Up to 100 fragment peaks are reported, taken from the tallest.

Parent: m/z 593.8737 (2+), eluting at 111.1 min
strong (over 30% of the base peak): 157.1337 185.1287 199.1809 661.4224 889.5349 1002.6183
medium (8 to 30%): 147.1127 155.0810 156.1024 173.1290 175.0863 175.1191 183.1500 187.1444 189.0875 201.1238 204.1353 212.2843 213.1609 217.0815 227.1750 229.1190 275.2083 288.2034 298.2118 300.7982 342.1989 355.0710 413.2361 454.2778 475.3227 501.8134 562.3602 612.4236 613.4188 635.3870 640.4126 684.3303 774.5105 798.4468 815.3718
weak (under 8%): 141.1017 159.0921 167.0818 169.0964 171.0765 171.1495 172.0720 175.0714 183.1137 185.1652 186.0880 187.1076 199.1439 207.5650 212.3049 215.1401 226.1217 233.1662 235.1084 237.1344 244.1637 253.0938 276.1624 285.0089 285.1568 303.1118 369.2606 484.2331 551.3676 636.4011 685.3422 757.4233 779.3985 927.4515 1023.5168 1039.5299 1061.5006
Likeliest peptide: ALLDIVSSLKK 99%
Modified residues: none
Bonds covered: 8 of 10
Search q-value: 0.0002
Residues whose order the peaks leave open: A1-L2, S8-L9
Explained peaks: y1 at 147.11; a2 at 157.13; int VS-H2O at 169.10; int SL-CO at 173.13; int SS at 175.07; int SL-H2O at 183.11; b2 at 185.13; int IV-CO at 185.17; int VS at 187.11; int LL-CO at 199.18; int SL at 201.12; int IV at 213.16; int LL at 227.18; int LD at 229.12; y2 at 275.21; b3 at 298.21; b4 at 413.24; y4 at 475.32; y9++ at 501.81; y5 at 562.36; y6 at 661.42; y7 at 774.51; y8 at 889.53; y9 at 1002.62

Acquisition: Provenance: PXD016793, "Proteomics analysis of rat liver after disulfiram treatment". Species sampled: Rattus norvegicus. Conditions of this sample: strain: Sprague-Dawley; material: liver; treatment: disulfiram; dose: 100 mg/kg body weight; medium: standard diet; time: 12 weeks. The protease used was trypsin. The instrument was Q Exactive, and the fragmentation method was HCD.